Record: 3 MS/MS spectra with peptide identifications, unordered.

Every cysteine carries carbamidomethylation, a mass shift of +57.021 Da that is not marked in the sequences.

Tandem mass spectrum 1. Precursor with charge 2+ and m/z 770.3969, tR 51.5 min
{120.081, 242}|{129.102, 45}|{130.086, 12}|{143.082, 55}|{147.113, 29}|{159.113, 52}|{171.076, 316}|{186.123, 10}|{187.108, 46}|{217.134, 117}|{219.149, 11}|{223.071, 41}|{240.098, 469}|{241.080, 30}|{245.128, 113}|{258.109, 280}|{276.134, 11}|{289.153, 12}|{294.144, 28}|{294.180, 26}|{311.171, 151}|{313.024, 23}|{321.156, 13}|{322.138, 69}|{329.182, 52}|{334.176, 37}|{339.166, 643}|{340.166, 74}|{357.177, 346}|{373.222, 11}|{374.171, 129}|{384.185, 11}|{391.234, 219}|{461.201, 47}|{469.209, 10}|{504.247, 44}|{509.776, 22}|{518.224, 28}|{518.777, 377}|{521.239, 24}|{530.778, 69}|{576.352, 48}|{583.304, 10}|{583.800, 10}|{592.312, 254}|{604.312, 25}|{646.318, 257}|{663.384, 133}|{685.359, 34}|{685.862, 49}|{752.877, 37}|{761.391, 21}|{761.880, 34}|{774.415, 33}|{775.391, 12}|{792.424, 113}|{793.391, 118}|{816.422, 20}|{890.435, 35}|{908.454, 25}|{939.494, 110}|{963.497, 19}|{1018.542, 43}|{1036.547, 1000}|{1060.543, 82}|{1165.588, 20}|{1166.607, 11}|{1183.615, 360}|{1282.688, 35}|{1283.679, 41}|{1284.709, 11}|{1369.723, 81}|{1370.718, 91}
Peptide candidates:
#1 [Acetyl]-QSVFPFESGKPFK (prob. 0.99)
Modified residues: acetylation on the N-terminus; Measured neutral mass: 1538.779 Da
Peak assignments:
m/z 147.113: y(1)
m/z 294.180: y(2)
m/z 391.234: y(3)
m/z 576.352: y(5)
m/z 663.384: y(6)
m/z 792.424: y(7)
m/z 939.494: y(8)
m/z 1036.547: y(9)
m/z 518.777: y(9)^2+
m/z 1183.615: y(10)
m/z 592.312: y(10)^2+
m/z 1282.688: y(11)
m/z 1369.723: y(12)
m/z 685.359: y(12)^2+
m/z 171.076: b(1)
m/z 258.109: b(2)
m/z 357.177: b(3)
m/z 504.247: b(4)
m/z 129.102: y(1)-H2O
m/z 130.086: y(1)-NH3
m/z 373.222: y(3)-H2O
m/z 774.415: y(7)-H2O
m/z 1018.542: y(9)-H2O
m/z 509.776: y(9)-H2O^2+
m/z 583.304: y(10)-H2O^2+
m/z 583.800: y(10)-NH3^2+
m/z 240.098: b(2)-H2O
m/z 241.080: b(2)-NH3
m/z 339.166: b(3)-H2O
m/z 143.082: a(1)
m/z 329.182: a(3)
m/z 761.391: p-H2O^2+
m/z 761.880: p-NH3^2+
m/z 159.113: int SV-CO
m/z 186.123: int GK
m/z 187.108: int SV
m/z 217.134: int FP-CO
m/z 245.128: int FP
m/z 334.176: int SVF
m/z 374.171: int PFE
m/z 461.201: int PFES
m/z 518.224: int PFESG
m/z 521.239: int FPFE
m/z 646.318: int PFESGK
m/z 120.081: imm. F
m/z 685.862: y(12)^2+ isotope
m/z 1370.718: y(12) isotope

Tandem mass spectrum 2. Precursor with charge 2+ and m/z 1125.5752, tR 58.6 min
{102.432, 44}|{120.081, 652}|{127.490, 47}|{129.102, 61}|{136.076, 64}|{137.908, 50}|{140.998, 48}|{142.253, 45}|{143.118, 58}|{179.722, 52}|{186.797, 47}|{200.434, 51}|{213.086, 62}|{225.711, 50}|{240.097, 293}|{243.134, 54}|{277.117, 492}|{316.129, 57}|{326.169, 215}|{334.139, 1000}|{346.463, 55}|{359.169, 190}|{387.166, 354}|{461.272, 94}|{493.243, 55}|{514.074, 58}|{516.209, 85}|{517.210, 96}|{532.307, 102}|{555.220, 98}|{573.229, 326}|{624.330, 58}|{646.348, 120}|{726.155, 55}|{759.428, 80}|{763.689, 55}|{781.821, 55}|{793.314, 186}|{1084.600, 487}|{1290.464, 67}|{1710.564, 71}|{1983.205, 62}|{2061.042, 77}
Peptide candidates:
#1 QQFEGYGLEIPDILNASNLK with an M+1 precursor (prob. 0.90)
Modified residues: none; Measured neutral mass: 2249.136 Da (M+1 peak)
Peak assignments:
m/z 461.272: y(4)
m/z 532.307: y(5)
m/z 646.348: y(6)
m/z 759.428: y(7)
m/z 1084.600: y(10)
m/z 129.102: y(1)-H2O
m/z 240.097: b(2)-NH3
m/z 387.166: b(3)-NH3
m/z 516.209: b(4)-NH3
m/z 573.229: b(5)-NH3
m/z 793.314: b(7)-NH3
m/z 213.086: int PD
m/z 243.134: int LE
m/z 277.117: int FE
m/z 316.129: int FEG-H2O
m/z 326.169: int IPD
m/z 334.139: int FEG
m/z 624.330: int PDILNA
m/z 120.081: imm. F
m/z 136.076: imm. Y
m/z 517.210: b(4)-NH3 isotope

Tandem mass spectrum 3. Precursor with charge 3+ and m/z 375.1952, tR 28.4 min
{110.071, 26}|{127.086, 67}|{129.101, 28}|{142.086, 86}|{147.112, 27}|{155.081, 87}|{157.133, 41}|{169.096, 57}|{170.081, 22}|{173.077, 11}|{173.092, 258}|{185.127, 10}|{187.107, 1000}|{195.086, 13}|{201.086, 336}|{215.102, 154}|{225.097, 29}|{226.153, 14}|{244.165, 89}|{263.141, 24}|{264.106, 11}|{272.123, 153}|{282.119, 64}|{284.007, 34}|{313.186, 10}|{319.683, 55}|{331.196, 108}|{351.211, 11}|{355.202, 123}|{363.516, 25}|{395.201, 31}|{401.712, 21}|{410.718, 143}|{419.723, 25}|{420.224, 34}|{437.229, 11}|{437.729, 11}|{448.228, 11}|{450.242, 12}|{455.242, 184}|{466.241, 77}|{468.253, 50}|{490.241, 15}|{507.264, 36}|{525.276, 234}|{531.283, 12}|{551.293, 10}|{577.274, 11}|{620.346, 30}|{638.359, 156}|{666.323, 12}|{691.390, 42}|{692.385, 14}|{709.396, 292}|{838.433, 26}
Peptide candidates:
#1 N[Deamidated]VAEALGHSPK (prob. 0.99)
Modified residues: deamidation on N1; Measured neutral mass: 1122.564 Da
Peak assignments:
m/z 147.112: y(1)
m/z 244.165: y(2)
m/z 331.196: y(3)
m/z 468.253: y(4)
m/z 525.276: y(5)
m/z 263.141: y(5)^2+
m/z 638.359: y(6)
m/z 319.683: y(6)^2+
m/z 709.396: y(7)
m/z 355.202: y(7)^2+
m/z 838.433: y(8)
m/z 419.723: y(8)^2+
m/z 455.242: y(9)^2+
m/z 215.102: b(2)
m/z 129.101: y(1)-H2O
m/z 226.153: y(2)-H2O
m/z 313.186: y(3)-H2O
m/z 450.242: y(4)-H2O
m/z 507.264: y(5)-H2O
m/z 620.346: y(6)-H2O
m/z 691.390: y(7)-H2O
m/z 410.718: y(8)-H2O^2+
m/z 187.107: a(2)
m/z 157.133: int AL-CO
m/z 173.092: int AE-CO
m/z 185.127: int AL
m/z 195.086: int GH
m/z 201.086: int AE
m/z 225.097: int HS
m/z 264.106: int GHS-H2O
m/z 272.123: int AEA
m/z 282.119: int GHS
m/z 395.201: int LGHS
m/z 110.071: imm. H

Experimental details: Source organism: Homo sapiens. Peptides were produced with trypsin as the protease. Precursors were fragmented using HCD.